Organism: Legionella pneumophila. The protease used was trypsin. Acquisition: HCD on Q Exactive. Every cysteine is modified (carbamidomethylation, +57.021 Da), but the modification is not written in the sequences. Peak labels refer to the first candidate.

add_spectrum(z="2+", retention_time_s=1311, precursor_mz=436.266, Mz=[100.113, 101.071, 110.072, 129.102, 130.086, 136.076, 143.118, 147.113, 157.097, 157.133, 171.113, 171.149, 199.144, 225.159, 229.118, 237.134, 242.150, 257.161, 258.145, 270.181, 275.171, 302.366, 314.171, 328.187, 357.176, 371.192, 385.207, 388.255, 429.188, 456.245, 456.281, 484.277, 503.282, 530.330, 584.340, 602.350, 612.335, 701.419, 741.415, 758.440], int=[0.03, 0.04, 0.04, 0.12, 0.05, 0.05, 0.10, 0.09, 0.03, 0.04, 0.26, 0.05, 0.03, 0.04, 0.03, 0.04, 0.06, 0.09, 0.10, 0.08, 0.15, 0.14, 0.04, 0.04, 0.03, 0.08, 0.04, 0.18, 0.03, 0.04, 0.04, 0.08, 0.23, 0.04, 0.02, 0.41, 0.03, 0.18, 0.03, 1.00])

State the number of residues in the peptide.
8 residues.

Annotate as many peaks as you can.
y7 758.440
y5 602.350
b2 171.113
y4 503.282
y3 388.255
y6 701.419
y2 275.171
y1-H2O 129.102
y2-NH3 258.145
a2 143.118
y2-H2O 257.161
y1 147.113
b5 484.277
b3 270.181
GVVD internal 371.192
LQ internal 242.150
VV-CO internal 171.149
y1-NH3 130.086
immonium Q 101.071
VDLQ internal 456.245
a5 456.281
VVD internal 314.171
VDL internal 328.187
GV internal 157.097
VV internal 199.144
y7-NH3 741.415
DL internal 229.118
DLQ internal 357.176
y5-H2O 584.340

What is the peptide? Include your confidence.
IGVVDLQK
How sure: 0.99

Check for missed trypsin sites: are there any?
No.

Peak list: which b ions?
b2, b3 and b5.